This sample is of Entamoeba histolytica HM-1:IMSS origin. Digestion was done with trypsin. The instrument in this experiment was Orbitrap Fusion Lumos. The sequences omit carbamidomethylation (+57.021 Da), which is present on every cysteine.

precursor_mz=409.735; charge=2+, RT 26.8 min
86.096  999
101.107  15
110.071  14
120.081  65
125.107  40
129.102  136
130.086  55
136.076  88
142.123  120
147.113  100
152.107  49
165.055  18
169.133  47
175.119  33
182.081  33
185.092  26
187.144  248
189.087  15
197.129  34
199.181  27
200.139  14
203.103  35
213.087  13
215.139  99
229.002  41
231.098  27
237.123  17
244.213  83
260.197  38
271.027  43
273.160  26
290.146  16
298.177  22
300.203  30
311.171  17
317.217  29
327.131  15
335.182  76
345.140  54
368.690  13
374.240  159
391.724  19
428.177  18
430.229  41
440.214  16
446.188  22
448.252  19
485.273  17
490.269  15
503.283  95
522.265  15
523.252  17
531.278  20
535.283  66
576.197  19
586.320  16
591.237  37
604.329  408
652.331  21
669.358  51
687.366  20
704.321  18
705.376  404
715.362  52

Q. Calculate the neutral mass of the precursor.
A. In daltons, 817.455, from (m/z − 1.00728) × 2.

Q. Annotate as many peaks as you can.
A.
147.113,y1
260.197,y2
317.217,y3
374.240,y4
503.283,y5
604.329,y6
705.376,y7
215.139,b2
129.102,y1-H2O
130.086,y1-NH3
485.273,y5-H2O
586.320,y6-H2O
687.366,y7-H2O
197.129,b2-H2O
298.177,b3-H2O
187.144,a2
185.092,TT-H2O internal
203.103,TT internal
213.087,TE-H2O internal
231.098,TE internal
345.140,TEGG internal
86.096,immonium L/I
101.107,immonium K

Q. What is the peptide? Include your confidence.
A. LTTEGGIK
Confidence in the match: 0.99
Alternative assignments: none close

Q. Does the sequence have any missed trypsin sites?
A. None present.